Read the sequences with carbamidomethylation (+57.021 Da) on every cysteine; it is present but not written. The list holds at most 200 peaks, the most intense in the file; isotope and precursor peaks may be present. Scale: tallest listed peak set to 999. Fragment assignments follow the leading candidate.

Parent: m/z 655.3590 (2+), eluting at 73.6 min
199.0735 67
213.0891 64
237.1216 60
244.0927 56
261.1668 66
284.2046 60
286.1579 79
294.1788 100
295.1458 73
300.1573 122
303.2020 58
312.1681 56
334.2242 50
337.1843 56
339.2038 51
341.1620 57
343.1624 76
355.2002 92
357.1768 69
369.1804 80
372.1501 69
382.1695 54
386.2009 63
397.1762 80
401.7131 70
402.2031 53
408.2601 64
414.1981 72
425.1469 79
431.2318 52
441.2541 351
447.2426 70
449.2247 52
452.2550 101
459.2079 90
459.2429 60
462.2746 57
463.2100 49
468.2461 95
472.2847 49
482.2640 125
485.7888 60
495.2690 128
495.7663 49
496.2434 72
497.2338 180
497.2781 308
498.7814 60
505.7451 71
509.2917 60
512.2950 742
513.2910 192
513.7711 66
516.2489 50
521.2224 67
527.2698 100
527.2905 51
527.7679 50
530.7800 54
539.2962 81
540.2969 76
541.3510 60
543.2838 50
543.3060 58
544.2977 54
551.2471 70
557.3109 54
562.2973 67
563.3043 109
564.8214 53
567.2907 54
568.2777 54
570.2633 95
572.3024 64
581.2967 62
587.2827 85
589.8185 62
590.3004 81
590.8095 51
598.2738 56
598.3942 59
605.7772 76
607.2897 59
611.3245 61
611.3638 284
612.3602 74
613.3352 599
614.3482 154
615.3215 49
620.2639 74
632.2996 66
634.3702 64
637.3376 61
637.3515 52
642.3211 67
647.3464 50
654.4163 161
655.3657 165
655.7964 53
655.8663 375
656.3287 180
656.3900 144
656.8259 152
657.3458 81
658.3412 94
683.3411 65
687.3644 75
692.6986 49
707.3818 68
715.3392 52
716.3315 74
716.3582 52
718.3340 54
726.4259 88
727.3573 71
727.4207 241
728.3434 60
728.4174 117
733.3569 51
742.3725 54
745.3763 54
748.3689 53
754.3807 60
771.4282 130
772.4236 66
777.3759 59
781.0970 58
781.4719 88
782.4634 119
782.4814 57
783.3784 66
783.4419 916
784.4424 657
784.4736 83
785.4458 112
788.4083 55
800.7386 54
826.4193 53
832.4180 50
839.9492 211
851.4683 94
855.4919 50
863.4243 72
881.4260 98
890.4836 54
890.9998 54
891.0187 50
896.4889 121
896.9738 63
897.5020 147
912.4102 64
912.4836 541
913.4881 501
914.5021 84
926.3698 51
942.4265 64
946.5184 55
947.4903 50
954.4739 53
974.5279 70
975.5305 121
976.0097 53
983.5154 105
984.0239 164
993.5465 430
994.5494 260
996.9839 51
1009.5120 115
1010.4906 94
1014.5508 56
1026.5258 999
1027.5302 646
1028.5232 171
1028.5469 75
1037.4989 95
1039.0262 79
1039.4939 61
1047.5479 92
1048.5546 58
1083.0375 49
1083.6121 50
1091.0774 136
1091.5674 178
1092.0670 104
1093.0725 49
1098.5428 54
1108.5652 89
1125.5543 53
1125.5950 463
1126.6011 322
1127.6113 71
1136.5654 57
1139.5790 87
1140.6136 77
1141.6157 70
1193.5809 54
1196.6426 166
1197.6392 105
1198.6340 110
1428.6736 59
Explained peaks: y2 294.1788, y3 441.2541, y4 512.2950, y5 613.3352, y6 726.4259, y7 783.4419, y8 912.4836, y9 1026.5258, y9^2 513.7711, y10 1125.5950, y10^2 563.3043, y11 1196.6426, b5 527.2905, y4-NH3 495.2690, y6-NH3^2 355.2002, y9-NH3 1009.5120, y10-NH3 1108.5652, y11-H2O^2 589.8185, y11-NH3^2 590.3004, b6-NH3 567.2907, b9-H2O 851.4683, p^2 655.3657, internal-NE 244.0927, internal-FF 295.1458, internal-EGL 300.1573, internal-VNE 343.1624, internal-AVNE 414.1981, y7 isotope 784.4424, y7 2nd isotope 785.4458, y8 isotope 913.4881, y9 isotope 1027.5302, y10 isotope 1126.6011, y10 2nd isotope 1127.6113, y11 isotope 1197.6392, y11 2nd isotope 1198.6340
Shortlist:
#1 IAVNEGLTAFFK - 0.99
PTMs: none
Elemental formula: C62H96N14O17
Theoretical neutral mass: 1308.7078 Da
Share of listed intensity explained: 39%
Residues the ladder does not order: F11-K12

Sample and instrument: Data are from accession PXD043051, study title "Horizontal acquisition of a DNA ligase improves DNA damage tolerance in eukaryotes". The sample was taken from Adineta vaga. Proteolysis: trypsin. Recorded on timsTOF Pro.